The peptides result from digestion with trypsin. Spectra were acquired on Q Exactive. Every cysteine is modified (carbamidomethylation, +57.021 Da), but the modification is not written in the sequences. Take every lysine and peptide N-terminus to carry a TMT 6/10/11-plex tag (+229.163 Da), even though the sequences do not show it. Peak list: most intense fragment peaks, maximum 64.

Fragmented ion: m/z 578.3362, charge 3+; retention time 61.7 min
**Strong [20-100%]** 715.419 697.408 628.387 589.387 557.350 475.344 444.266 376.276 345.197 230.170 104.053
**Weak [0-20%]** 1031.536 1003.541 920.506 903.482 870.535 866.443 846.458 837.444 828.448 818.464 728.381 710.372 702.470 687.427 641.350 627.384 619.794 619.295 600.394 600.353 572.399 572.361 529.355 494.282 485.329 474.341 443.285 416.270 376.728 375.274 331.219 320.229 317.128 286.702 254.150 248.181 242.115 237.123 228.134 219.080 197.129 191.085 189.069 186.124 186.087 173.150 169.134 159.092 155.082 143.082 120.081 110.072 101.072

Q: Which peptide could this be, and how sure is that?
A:
1) DVLASMGQLNVK, probability 99%

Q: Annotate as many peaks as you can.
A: 376.276 = y1, 715.419 = b5, 628.387 = b4, 557.350 = b3, 589.387 = y3, 697.408 = b5-H2O, 444.266 = b2, 475.344 = y2, 230.170 = cleaved tag, 104.053 = immonium M, 345.197 = b1, 702.470 = y4, 903.482 = b7, 572.361 = y3-NH3, 416.270 = a2, 186.087 = int. GQ, 687.427 = a5, 529.355 = a3, 101.072 = immonium Q, 1031.536 = b8, 191.085 = int. SM-CO, 846.458 = b6, 600.394 = a4, 228.134 = int. LN, 828.448 = b6-H2O, 1003.541 = a8, 219.080 = int. SM, 317.128 = int. MGQ, 189.069 = int. MG, 818.464 = a6